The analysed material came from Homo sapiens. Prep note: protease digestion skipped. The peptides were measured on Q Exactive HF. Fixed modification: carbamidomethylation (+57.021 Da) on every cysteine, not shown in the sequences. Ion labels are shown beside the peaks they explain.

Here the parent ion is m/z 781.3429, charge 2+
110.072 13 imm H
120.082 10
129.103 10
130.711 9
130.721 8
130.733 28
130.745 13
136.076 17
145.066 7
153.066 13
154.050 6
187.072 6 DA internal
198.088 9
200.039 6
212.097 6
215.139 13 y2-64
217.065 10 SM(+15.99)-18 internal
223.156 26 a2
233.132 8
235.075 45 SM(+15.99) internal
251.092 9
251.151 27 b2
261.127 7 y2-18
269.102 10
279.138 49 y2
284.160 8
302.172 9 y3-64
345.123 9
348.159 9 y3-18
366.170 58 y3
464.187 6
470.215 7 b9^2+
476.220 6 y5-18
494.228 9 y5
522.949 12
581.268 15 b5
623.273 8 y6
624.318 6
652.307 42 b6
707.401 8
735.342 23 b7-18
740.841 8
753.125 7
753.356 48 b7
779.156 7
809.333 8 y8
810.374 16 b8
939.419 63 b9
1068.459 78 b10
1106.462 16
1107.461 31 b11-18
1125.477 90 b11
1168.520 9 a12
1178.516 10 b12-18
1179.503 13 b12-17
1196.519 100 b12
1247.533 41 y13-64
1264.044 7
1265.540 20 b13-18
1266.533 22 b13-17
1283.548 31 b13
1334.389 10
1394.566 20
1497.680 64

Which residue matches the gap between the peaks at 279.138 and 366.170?
A gap of 87.032 fits serine (S), residue mass 87.032.

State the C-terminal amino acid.
L/I (leucine or isoleucine).

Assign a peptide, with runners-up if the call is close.
HISQDATGEEGASM(+15.99)L (0.99)

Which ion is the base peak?
Assignment for m/z 1196.519: b12, i.e. the first 12 residues (HISQDATGEEGA), charge 1+.